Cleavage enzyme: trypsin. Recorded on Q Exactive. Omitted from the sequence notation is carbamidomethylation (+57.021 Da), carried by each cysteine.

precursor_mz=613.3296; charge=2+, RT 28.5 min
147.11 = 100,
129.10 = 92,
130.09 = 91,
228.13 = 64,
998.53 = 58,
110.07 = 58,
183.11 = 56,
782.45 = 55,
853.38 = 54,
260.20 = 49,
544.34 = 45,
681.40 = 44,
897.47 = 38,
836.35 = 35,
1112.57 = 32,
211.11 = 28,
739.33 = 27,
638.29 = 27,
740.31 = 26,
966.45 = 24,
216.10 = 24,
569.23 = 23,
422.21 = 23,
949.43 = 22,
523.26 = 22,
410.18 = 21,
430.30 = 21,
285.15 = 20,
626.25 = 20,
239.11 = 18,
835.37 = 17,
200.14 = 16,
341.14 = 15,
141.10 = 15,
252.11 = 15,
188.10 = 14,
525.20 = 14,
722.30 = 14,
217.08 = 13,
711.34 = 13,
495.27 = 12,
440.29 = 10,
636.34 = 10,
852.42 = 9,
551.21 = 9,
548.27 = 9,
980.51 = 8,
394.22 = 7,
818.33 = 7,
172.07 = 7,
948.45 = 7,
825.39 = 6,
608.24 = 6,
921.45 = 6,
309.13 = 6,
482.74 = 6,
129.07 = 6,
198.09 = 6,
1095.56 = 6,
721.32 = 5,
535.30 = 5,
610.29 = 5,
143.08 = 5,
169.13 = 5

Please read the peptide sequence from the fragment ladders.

The neutral mass of the precursor (m/z 613.3296, 2+) is 1224.645 Da.

y series, C-terminal end first, starting from the mass of water plus a proton (19.018):
y1 147.11: +128.09 = K
y2 260.20: +113.09 = L/I
y4 430.30: +170.10 = a mass that would fit A + V, or G + L/I
y5 544.34: +114.04 = N
y6 681.40: +137.06 = H
y7 782.45: +101.05 = T
y8 897.47: +115.02 = D
y9 998.53: +101.06 = T
y10 1112.57: +114.04 = N
Last y ion to MH+: 113.08 = L/I

b ladder from the N-terminus, baseline proton = 1.007:
b2 228.13: +227.12 = a mass that would fit A + R, or L/I + N, or Q + V
b ion 853.38: +625.25 = a stretch that the mass alone does not identify
b ion 966.45: +113.07 = L/I
How far from the last b ion to MH+ minus water? 241.19 = a mass that would fit K + L/I

From b 853.38, y 430.30 and the neutral mass: 57.02 = G

Matched peptide: INTDTHNGIIK. Calculated mass: 1224.646 Da. Note that the steps do not separate L from I.

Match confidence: 99%
Fragment annotation:
H immonium 110.07
y1-H2O 129.10
y1-NH3 130.09
y1 147.11
int NG 172.07
int NT-CO 188.10
int NT-H2O 198.09
a2 200.14
b2-NH3 211.11
int NT 216.10
int TD 217.08
b2 228.13
int TH 239.11
int HN 252.11
y2 260.20
int NGI 285.15
int HNG 309.13
int THNG 410.18
int HNGI 422.21
y4 430.30
y5 544.34
y10-NH3(2+) 548.27
y6 681.40
y7 782.45
b8-H2O 835.37
b8-NH3 836.35
b8 853.38
y8 897.47
b9-H2O 948.45
b9-NH3 949.43
b9 966.45
y9-H2O 980.51
y9 998.53
y10 1112.57